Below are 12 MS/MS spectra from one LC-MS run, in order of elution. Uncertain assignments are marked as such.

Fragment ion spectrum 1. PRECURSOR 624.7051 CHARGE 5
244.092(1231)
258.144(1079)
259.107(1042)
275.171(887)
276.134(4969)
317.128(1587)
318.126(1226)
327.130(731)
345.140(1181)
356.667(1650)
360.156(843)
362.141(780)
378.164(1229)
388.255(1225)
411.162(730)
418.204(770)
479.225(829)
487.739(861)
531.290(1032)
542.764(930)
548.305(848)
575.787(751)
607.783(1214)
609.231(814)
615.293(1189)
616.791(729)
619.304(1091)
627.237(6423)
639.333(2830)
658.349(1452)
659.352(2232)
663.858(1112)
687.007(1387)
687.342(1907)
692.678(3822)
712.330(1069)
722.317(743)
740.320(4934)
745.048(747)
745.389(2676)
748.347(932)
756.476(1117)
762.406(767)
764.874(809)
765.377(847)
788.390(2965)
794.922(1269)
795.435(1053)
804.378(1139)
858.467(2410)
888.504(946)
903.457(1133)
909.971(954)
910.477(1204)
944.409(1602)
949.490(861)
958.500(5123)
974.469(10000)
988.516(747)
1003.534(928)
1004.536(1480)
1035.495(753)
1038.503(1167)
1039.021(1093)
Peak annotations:
| m/z | ion |
|---|---|
| 275.17 | y2 |
| 388.26 | y3 |
| 745.39 | y13^2 |
| 794.92 | y14^2 |
| 909.97 | y16^2 |
| 958.50 | y17^2 |
| 639.33 | y17^3 |
| 1038.50 | y18^2 |
| 692.68 | y18^3 |
| 903.46 | y24^3 |
| 411.16 | b4 |
| 627.24 | b6 |
| 740.32 | b7 |
| 944.41 | b9 |
| 258.14 | y2-NH3 |
| 687.34 | y12-NH3^2 |
| 949.49 | y17-H2O^2 |
| 609.23 | b6-H2O |
| 722.32 | b7-H2O |
| 712.33 | a7 |
| 317.13 | int. GVC[Carbamidomethyl] |
| 910.48 | y16^2+i |
Best candidate: SGHETDIFGVC[Carbamidomethyl]PTEVVQHHESGDLVIQK with an M+1 precursor
Confidence in the match: 90%
Observed mass: 3118.489 Da (M+1 peak)

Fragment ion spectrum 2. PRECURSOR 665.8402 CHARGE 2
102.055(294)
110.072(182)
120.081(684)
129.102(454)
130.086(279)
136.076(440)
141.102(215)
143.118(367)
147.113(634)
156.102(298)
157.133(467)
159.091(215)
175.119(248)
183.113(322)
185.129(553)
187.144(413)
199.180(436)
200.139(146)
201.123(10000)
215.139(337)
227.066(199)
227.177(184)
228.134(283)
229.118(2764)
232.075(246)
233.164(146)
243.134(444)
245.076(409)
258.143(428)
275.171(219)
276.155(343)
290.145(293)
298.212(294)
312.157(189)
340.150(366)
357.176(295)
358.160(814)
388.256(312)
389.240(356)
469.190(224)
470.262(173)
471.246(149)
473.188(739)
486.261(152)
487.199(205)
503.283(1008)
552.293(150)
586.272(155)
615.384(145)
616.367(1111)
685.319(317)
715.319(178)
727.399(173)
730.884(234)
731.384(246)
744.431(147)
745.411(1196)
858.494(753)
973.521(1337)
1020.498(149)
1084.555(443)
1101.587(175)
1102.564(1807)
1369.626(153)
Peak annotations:
| m/z | ion |
|---|---|
| 147.11 | y1 |
| 276.16 | y2 |
| 389.24 | y3 |
| 503.28 | y4 |
| 616.37 | y5 |
| 745.41 | y6 |
| 858.49 | y7 |
| 973.52 | y8 |
| 1102.56 | y9 |
| 229.12 | b2 |
| 358.16 | b3 |
| 473.19 | b4 |
| 586.27 | b5 |
| 715.32 | b6 |
| 129.10 | y1-H2O |
| 130.09 | y1-NH3 |
| 258.14 | y2-H2O |
| 486.26 | y4-NH3 |
| 727.40 | y6-H2O |
| 1084.56 | y9-H2O |
| 340.15 | b3-H2O |
| 201.12 | a2 |
| 200.14 | int. LN-CO |
| 215.14 | int. IE-CO |
| 227.07 | int. ED-H2O |
| 228.13 | int. LN |
| 243.13 | int. IE |
| 245.08 | int. ED |
| 357.18 | int. ELN |
| 470.26 | int. LELN |
| 471.25 | int. IEDL |
| 102.06 | immonium E |
Best candidate: DIEDLELNLQ[Deamidated]K
Confidence in the match: 65%
Also possible: DIEDLELN[Deamidated]LQK, 35%
Positional isomers that this scan does not fully resolve.
Observed mass: 1329.666 Da

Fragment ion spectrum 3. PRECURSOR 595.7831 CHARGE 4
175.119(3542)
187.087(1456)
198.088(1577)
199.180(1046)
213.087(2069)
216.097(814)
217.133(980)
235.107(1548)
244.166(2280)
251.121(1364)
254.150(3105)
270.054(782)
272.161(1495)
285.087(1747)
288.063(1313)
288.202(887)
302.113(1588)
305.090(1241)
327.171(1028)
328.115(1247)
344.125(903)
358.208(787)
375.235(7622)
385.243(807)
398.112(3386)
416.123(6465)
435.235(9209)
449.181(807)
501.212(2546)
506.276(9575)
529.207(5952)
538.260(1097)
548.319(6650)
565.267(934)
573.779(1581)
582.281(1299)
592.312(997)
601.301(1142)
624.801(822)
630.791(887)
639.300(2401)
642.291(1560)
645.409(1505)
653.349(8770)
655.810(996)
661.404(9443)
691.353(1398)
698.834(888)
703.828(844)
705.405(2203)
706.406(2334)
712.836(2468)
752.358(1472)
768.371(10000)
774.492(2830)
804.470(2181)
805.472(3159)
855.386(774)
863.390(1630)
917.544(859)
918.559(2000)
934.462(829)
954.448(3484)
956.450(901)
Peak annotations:
| m/z | ion |
|---|---|
| 175.12 | y1 |
| 288.20 | y2 |
| 375.24 | y3 |
| 506.28 | y4 |
| 653.35 | y5 |
| 327.17 | y5^2 |
| 768.37 | y6 |
| 954.45 | y7 |
| 691.35 | b6 |
| 934.46 | b8 |
| 573.78 | b10^2 |
| 639.30 | b11^2 |
| 712.84 | b12^2 |
| 863.39 | b14^2 |
| 358.21 | y3-NH3 |
| 565.27 | b10-NH3^2 |
| 630.79 | b11-NH3^2 |
| 703.83 | b12-H2O^2 |
| 328.12 | int. DPD |
| 344.13 | int. PDM |
| 449.18 | int. FWD |
| 705.41 | int. PQTHLK |
| 706.41 | int. PQTHLK+i |
Best candidate: NPQTHLKDPDMFWDFMSLR with an M+2 precursor
Confidence in the match: 99%
Observed mass: 2379.103 Da (M+2 peak)

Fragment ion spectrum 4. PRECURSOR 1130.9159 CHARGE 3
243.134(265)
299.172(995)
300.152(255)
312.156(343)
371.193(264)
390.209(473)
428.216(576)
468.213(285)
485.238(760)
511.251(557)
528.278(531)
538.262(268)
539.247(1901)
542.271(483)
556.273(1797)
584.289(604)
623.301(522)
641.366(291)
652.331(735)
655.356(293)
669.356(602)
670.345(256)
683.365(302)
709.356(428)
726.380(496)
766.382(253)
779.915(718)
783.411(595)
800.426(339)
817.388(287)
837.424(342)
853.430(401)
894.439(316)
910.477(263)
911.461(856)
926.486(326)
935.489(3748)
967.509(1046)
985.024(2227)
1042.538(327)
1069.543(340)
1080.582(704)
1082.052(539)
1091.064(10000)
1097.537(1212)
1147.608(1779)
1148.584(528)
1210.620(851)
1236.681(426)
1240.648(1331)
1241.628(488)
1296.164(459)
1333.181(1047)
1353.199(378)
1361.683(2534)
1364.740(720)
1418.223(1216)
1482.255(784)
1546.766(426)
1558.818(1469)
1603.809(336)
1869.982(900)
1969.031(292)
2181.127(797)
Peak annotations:
| m/z | ion |
|---|---|
| 390.21 | y4 |
| 584.29 | y6 |
| 683.37 | y7 |
| 910.48 | y10 |
| 967.51 | y11 |
| 1080.58 | y12 |
| 1236.68 | y14 |
| 1364.74 | y16 |
| 1558.82 | y18 |
| 779.92 | y18^2 |
| 837.42 | y19^2 |
| 1869.98 | y21 |
| 935.49 | y21^2 |
| 1969.03 | y22 |
| 985.02 | y22^2 |
| 1042.54 | y23^2 |
| 2181.13 | y24 |
| 1091.06 | y24^2 |
| 1147.61 | y25^2 |
| 1240.65 | y26^2 |
| 1333.18 | y28^2 |
| 1361.68 | y29^2 |
| 1418.22 | y30^2 |
| 1482.26 | y32^2 |
| 1546.77 | y33^2 |
| 299.17 | b3 |
| 428.22 | b4 |
| 485.24 | b5 |
| 556.27 | b6 |
| 669.36 | b7 |
| 726.38 | b8 |
| 783.41 | b9 |
| 911.46 | b10 |
| 1097.54 | b11 |
| 1210.62 | b12 |
| 926.49 | y21-H2O^2 |
| 1082.05 | y24-H2O^2 |
| 1296.16 | y27-NH3^2 |
| 1353.20 | y29-NH3^2 |
| 538.26 | b6-H2O |
| 894.44 | b10-NH3 |
| 528.28 | a6 |
| 641.37 | a7 |
| 1069.54 | a11 |
| 243.13 | int. LE |
| 312.16 | int. PDV |
| 371.19 | int. ALEG |
| 623.30 | int. PDVPVD |
Best candidate: [Carbamidomethyl]-GALEGALGGQWIPDVPVDGHGAGVIGGGIVGHGSAR
Confidence in the match: 45%
Observed mass: 3389.726 Da

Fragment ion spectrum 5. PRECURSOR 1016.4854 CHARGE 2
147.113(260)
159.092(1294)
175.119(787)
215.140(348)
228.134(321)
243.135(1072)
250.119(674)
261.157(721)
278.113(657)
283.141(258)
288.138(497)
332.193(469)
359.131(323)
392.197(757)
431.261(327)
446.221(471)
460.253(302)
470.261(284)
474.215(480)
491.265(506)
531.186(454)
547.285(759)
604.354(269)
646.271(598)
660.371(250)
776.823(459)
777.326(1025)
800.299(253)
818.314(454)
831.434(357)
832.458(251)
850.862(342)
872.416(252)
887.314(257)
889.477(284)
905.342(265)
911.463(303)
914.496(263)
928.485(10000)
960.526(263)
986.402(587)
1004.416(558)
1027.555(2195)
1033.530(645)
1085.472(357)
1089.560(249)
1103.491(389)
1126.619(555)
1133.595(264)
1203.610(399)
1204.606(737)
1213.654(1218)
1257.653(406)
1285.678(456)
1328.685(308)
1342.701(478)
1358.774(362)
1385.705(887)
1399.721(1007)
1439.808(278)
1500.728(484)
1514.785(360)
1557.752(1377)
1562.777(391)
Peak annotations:
| m/z | ion |
|---|---|
| 175.12 | y1 |
| 460.25 | y4 |
| 547.29 | y5 |
| 660.37 | y6 |
| 831.43 | y8 |
| 928.49 | y9 |
| 1027.56 | y10 |
| 1126.62 | y11 |
| 1213.65 | y12 |
| 1328.69 | y13 |
| 1385.71 | y14 |
| 1500.73 | y15 |
| 1557.75 | y16 |
| 872.42 | y17^2 |
| 288.14 | b3 |
| 474.22 | b4 |
| 646.27 | b6 |
| 818.31 | b8 |
| 905.34 | b9 |
| 1004.42 | b10 |
| 1103.49 | b11 |
| 911.46 | y9-NH3 |
| 800.30 | b8-H2O |
| 986.40 | b10-H2O |
| 1085.47 | b11-H2O |
| 446.22 | a4 |
| 228.13 | int. NI |
| 159.09 | immonium W |
Best candidate: VGMWGN[Deamidated]GDSVVPGNISGLDR with an M+1 precursor
Confidence in the match: 90%
Observed mass: 2030.956 Da (M+1 peak)

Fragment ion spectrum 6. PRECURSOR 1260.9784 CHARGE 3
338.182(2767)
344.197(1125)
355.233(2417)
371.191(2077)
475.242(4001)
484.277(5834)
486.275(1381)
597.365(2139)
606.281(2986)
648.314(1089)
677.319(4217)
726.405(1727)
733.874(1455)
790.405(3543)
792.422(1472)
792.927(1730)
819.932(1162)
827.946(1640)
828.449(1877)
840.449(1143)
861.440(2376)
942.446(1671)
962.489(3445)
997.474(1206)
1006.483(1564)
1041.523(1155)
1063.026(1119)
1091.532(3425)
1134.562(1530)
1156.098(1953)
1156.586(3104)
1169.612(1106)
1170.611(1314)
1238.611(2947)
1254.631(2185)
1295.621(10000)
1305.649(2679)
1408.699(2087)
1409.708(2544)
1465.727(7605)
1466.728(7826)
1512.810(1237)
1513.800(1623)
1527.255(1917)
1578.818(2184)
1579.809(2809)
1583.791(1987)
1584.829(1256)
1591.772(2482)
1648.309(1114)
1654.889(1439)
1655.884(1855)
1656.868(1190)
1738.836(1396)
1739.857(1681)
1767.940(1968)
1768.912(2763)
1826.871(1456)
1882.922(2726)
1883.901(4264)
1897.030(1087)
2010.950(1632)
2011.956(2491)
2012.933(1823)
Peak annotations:
| m/z | ion |
|---|---|
| 338.18 | y2 |
| 475.24 | y3 |
| 606.28 | y4 |
| 677.32 | y5 |
| 790.41 | y6 |
| 861.44 | y7 |
| 962.49 | y8 |
| 1091.53 | y9 |
| 1238.61 | y10 |
| 1295.62 | y11 |
| 648.31 | y11^2 |
| 1408.70 | y12 |
| 1465.73 | y13 |
| 1578.82 | y14 |
| 1738.84 | y15 |
| 1882.92 | y17 |
| 2011.96 | y18 |
| 1006.48 | y18^2 |
| 1063.03 | y19^2 |
| 1305.65 | y24^2 |
| 1527.26 | y28^2 |
| 1591.77 | y29^2 |
| 1648.31 | y30^2 |
| 355.23 | b3 |
| 484.28 | b4 |
| 597.37 | b5 |
| 726.41 | b6 |
| 840.45 | b7 |
| 1041.52 | b9 |
| 1169.61 | b10 |
| 1512.81 | b13 |
| 792.42 | b14^2 |
| 1654.89 | b15 |
| 827.95 | b15^2 |
| 1767.94 | b16 |
| 1897.03 | b17 |
| 997.47 | y18-H2O^2 |
| 1254.63 | p-NH3^3 |
| 344.20 | int. PFV |
| 371.19 | int. LQE |
| 486.28 | int. PFVAA |
| 792.93 | b14^2+i |
| 828.45 | b15^2+i |
| 1170.61 | b10+i |
| 1409.71 | y12+i |
| 1466.73 | y13+i |
| 1579.81 | y14+i |
| 1655.88 | b15+i |
Best candidate: ILQEIENSNKPFVAAIQ[Deamidated]GSC[Carbamidomethyl]LGLGFETALAMHYR with an M+2 precursor
Confidence in the match: 90%
Observed mass: 3779.913 Da (M+2 peak)

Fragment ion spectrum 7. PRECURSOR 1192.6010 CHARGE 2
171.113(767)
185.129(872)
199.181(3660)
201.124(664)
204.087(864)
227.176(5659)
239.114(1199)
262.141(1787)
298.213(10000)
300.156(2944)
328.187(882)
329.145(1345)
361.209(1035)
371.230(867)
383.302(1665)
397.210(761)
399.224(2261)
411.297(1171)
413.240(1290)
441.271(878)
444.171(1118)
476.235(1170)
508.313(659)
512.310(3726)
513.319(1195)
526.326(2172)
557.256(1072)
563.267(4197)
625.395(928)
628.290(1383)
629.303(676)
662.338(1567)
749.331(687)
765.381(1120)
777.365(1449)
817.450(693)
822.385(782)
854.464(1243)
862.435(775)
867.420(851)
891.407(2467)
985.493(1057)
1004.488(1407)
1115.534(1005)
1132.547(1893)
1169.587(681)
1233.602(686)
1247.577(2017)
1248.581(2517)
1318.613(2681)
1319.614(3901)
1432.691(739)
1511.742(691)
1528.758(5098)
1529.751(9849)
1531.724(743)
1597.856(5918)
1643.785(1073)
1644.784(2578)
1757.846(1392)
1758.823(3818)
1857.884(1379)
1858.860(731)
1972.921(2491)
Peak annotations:
| m/z | ion |
|---|---|
| 262.14 | y2 |
| 361.21 | y3 |
| 476.24 | y4 |
| 563.27 | y5 |
| 662.34 | y6 |
| 777.37 | y7 |
| 891.41 | y8 |
| 1004.49 | y9 |
| 1132.55 | y10 |
| 1247.58 | y11 |
| 1318.61 | y12 |
| 1528.76 | y14 |
| 1643.79 | y15 |
| 822.39 | y15^2 |
| 1758.82 | y16 |
| 1857.88 | y17 |
| 1972.92 | y18 |
| 227.18 | b2 |
| 298.21 | b3 |
| 411.30 | b4 |
| 526.33 | b5 |
| 625.40 | b6 |
| 1115.53 | y10-NH3 |
| 1511.74 | y14-NH3 |
| 508.31 | b5-H2O |
| 199.18 | a2 |
| 383.30 | a4 |
| 185.13 | int. IA |
| 300.16 | int. AID |
| 328.19 | int. IDV |
| 329.15 | int. NDV |
| 397.21 | int. DPIA |
| 399.22 | int. AIDV |
| 413.24 | int. IAID |
| 1248.58 | y11+i |
| 1319.61 | y12+i |
| 1529.75 | y14+i |
| 1644.78 | y15+i |
Best candidate: LIAIDVN[Deamidated]DPIADQLNDVSDVDK with an M+1 precursor
Confidence in the match: 70%
Also possible: LIAIDVNDPIADQLNDVSDVDK with an M+2 precursor, 15%; LIAIDVNDPIADQ[Deamidated]LNDVSDVDK with an M+1 precursor, 5%
The 1 Da shift has two readings: isotope or deamidation.
Observed mass: 2383.187 Da (M+1 peak)

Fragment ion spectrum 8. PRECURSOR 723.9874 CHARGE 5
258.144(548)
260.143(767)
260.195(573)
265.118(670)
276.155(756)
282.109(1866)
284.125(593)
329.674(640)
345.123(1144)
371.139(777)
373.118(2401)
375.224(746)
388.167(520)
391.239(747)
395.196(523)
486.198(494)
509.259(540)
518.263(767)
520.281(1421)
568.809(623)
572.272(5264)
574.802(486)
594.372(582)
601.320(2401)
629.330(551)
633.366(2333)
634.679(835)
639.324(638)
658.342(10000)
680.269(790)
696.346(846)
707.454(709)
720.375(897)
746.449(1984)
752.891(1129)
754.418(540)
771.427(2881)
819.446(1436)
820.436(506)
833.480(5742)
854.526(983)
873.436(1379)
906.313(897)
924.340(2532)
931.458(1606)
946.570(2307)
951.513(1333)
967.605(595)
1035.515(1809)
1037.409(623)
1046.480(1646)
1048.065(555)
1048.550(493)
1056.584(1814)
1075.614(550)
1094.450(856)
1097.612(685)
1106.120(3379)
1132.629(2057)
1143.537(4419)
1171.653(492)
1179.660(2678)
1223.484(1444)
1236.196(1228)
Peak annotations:
| m/z | ion |
|---|---|
| 276.16 | y2 |
| 375.22 | y3 |
| 601.32 | y5 |
| 658.34 | y6 |
| 329.67 | y6^2 |
| 771.43 | y7 |
| 931.46 | y8 |
| 1046.48 | y9 |
| 1143.54 | y10 |
| 572.27 | y10^2 |
| 265.12 | b2 |
| 720.38 | b6 |
| 819.45 | b7 |
| 1035.52 | b9 |
| 518.26 | b9^2 |
| 574.80 | b10^2 |
| 639.32 | b11^2 |
| 696.35 | b12^2 |
| 752.89 | b13^2 |
| 951.51 | b16^2 |
| 634.68 | b16^3 |
| 1056.58 | b18^2 |
| 1106.12 | b19^2 |
| 1179.66 | b20^2 |
| 1236.20 | b21^2 |
| 258.14 | y2-H2O |
| 509.26 | b9-H2O^2 |
| 1048.07 | b18-NH3^2 |
| 1097.61 | b19-NH3^2 |
| 260.14 | int. MK |
| 284.13 | int. GPE |
| 373.12 | int. PDC[Carbamidomethyl] |
Best candidate: YTMKPVVSELENLLQRPIVFLPDC[Carbamidomethyl]IGPEVEK with an M+2 precursor
Confidence in the match: 99%
Observed mass: 3614.901 Da (M+2 peak)

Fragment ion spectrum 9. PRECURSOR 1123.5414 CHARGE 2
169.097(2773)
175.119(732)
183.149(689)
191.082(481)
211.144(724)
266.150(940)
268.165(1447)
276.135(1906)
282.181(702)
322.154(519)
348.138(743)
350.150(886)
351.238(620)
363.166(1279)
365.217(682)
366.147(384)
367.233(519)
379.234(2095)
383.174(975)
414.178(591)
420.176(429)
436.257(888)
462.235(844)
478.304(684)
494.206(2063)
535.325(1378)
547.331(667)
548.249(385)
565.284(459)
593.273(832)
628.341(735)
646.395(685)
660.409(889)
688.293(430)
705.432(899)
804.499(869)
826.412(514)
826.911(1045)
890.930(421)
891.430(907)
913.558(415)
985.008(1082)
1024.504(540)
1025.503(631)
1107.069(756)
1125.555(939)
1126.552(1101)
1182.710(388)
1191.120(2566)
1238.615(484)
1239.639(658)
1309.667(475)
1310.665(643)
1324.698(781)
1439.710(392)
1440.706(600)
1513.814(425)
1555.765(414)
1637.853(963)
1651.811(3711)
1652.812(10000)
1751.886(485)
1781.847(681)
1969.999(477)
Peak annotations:
| m/z | ion |
|---|---|
| 175.12 | y1 |
| 1024.50 | y8 |
| 1125.56 | y9 |
| 1238.62 | y10 |
| 1309.67 | y11 |
| 1440.71 | y12 |
| 1651.81 | y15 |
| 826.41 | y15^2 |
| 366.15 | b3 |
| 494.21 | b4 |
| 593.27 | b5 |
| 348.14 | b3-H2O |
| 191.08 | a2 |
| 826.91 | y15^2+i |
| 1025.50 | y8+i |
| 1126.55 | y9+i |
| 1310.67 | y11+i |
| 1652.81 | y15+i |
Best candidate: MSFQVPGGMAITGAMLQWYR with an M+2 precursor
Confidence in the match: 90%
Observed mass: 2245.068 Da (M+2 peak)

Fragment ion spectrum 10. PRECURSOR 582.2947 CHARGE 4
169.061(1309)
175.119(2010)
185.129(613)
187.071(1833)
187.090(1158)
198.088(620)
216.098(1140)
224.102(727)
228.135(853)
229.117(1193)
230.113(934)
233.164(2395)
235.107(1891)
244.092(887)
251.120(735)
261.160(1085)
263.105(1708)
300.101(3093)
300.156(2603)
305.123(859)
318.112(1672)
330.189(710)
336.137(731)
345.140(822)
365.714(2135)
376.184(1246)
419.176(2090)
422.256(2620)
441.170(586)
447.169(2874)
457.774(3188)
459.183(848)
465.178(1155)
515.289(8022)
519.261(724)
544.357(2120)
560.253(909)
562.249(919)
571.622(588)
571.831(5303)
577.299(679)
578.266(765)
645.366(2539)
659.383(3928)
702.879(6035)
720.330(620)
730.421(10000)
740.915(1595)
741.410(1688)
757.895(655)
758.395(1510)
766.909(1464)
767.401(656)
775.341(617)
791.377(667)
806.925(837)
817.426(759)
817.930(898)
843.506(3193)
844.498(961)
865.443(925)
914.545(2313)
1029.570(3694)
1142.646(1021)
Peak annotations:
| m/z | ion |
|---|---|
| 175.12 | y1 |
| 544.36 | y4 |
| 659.38 | y5 |
| 730.42 | y6 |
| 365.71 | y6^2 |
| 843.51 | y7 |
| 422.26 | y7^2 |
| 914.55 | y8 |
| 457.77 | y8^2 |
| 1029.57 | y9 |
| 515.29 | y9^2 |
| 1142.65 | y10 |
| 571.83 | y10^2 |
| 645.37 | y11^2 |
| 702.88 | y12^2 |
| 766.91 | y13^2 |
| 817.43 | y14^2 |
| 187.07 | b2 |
| 318.11 | b3 |
| 465.18 | b4 |
| 578.27 | b5 |
| 757.90 | y13-H2O^2 |
| 758.40 | y13-NH3^2 |
| 865.44 | y15-H2O^2 |
| 169.06 | b2-H2O |
| 300.10 | b3-H2O |
| 447.17 | b4-H2O |
| 560.25 | b5-H2O |
| 775.34 | b7-H2O |
| 185.13 | int. AI |
| 198.09 | int. NT-H2O |
| 216.10 | int. NT |
| 228.14 | int. LN |
| 229.12 | int. LD |
| 230.11 | int. TQ |
| 233.16 | int. FL-CO |
| 235.11 | int. DF-CO |
| 244.09 | int. QD |
| 261.16 | int. FL |
| 263.11 | int. DF |
| 300.16 | int. LDA |
| 336.14 | int. GMF |
| 345.14 | int. TQD |
| 376.18 | int. DFL |
| 459.18 | int. NTQD |
| 817.93 | y14^2+i |
Best candidate: EGMFLNTQDFLDAIADQLKR with an M+1 precursor
Confidence in the match: 99%
Observed mass: 2325.150 Da (M+1 peak)

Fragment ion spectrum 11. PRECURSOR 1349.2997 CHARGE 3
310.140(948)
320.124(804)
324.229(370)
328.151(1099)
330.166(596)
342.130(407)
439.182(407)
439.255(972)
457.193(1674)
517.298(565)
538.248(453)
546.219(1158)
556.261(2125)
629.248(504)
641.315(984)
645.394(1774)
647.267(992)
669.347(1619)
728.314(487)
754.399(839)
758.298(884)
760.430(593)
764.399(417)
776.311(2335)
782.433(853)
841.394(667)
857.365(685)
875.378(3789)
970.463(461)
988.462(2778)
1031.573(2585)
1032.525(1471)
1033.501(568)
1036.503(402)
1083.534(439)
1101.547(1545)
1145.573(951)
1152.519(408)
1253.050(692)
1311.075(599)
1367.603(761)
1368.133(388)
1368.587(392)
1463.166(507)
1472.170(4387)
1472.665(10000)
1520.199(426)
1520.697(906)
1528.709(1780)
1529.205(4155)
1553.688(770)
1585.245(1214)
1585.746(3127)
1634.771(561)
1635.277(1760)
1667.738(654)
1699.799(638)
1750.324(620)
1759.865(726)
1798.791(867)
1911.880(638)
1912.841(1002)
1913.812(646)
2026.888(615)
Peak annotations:
| m/z | ion |
|---|---|
| 517.30 | y4 |
| 645.39 | y5 |
| 1031.57 | y9 |
| 1553.69 | y13 |
| 1912.84 | y16 |
| 1152.52 | y19^2 |
| 1367.60 | y23^2 |
| 1472.67 | y25^2 |
| 1529.21 | y26^2 |
| 1585.75 | y27^2 |
| 1635.28 | y28^2 |
| 1699.80 | y29^2 |
| 1750.32 | y30^2 |
| 320.12 | b3 |
| 546.22 | b5 |
| 647.27 | b6 |
| 776.31 | b7 |
| 875.38 | b8 |
| 988.46 | b9 |
| 1101.55 | b10 |
| 1520.20 | y26-H2O^2 |
| 1520.70 | y26-NH3^2 |
| 1911.88 | y33-H2O^2 |
| 758.30 | b7-H2O |
| 857.37 | b8-H2O |
| 1083.53 | b10-H2O |
| 310.14 | int. PET-H2O |
| 324.23 | int. ILP |
| 328.15 | int. PET |
| 330.17 | int. TEV |
| 342.13 | int. DPE |
| 439.26 | int. PLLD |
| 457.19 | int. PETE |
| 556.26 | int. PETEV |
| 641.32 | int. PLLDSD |
| 669.35 | int. PETEVI |
Best candidate: FGDPETEVILPLLDSDLYDIMN[Deamidated]SC[Carbamidomethyl]C[Carbamidomethyl]DGTLDKQEIK with an M+1 precursor
Confidence in the match: 50%
Also possible: FGDPETEVILPLLDSDLYDIMNSC[Carbamidomethyl]C[Carbamidomethyl]DGTLDKQEIK with an M+2 precursor, 35%
The 1 Da shift has two readings: isotope or deamidation.
Observed mass: 4044.877 Da (M+1 peak)

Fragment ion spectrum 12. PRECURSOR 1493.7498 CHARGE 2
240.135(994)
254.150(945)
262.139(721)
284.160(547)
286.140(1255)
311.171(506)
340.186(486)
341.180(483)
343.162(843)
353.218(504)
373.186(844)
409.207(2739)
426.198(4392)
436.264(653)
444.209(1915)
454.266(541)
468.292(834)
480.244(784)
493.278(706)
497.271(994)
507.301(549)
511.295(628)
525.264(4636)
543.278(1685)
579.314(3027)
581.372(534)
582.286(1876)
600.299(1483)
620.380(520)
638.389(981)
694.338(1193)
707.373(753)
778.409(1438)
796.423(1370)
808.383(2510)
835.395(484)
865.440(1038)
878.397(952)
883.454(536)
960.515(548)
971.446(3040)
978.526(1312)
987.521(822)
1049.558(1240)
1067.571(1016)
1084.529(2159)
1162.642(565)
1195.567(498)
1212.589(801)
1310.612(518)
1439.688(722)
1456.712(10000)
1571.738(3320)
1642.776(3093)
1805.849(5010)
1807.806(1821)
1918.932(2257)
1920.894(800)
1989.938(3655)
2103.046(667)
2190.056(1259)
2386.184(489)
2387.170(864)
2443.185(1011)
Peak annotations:
| m/z | ion |
|---|---|
| 262.14 | y2 |
| 409.21 | y3 |
| 579.31 | y5 |
| 694.34 | y6 |
| 808.38 | y7 |
| 971.45 | y8 |
| 1084.53 | y9 |
| 1212.59 | y10 |
| 1456.71 | y12 |
| 1571.74 | y13 |
| 1642.78 | y14 |
| 1805.85 | y15 |
| 1918.93 | y16 |
| 2103.05 | y18 |
| 2190.06 | y19 |
| 2386.18 | y21 |
| 286.14 | b3 |
| 343.16 | b4 |
| 444.21 | b5 |
| 543.28 | b6 |
| 600.30 | b7 |
| 796.42 | b9 |
| 883.45 | b10 |
| 1067.57 | b12 |
| 1195.57 | y10-NH3 |
| 1439.69 | y12-NH3 |
| 426.20 | b5-H2O |
| 525.26 | b6-H2O |
| 582.29 | b7-H2O |
| 778.41 | b9-H2O |
| 865.44 | b10-H2O |
| 978.53 | b11-H2O |
| 1049.56 | b12-H2O |
| 1162.64 | b13-H2O |
| 254.15 | int. VGP |
| 284.16 | int. PVS |
| 341.18 | int. GPVS |
| 353.22 | int. VGPV |
| 373.19 | int. PFQ |
| 2387.17 | y21+i |
Best candidate: DAVGTVGPVSIAIYADPFQLYNDGIFDK with an M+1 precursor
Confidence in the match: 99%
Observed mass: 2985.485 Da (M+1 peak)

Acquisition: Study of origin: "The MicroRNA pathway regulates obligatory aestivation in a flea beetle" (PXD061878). The specimen is from Psylliodes chrysocephalus. Sample details: material: whole body, adult females (pool of 4). Protein cleavage by trypsin. Mass spectrometer: Q Exactive. Fragmentation method: HCD.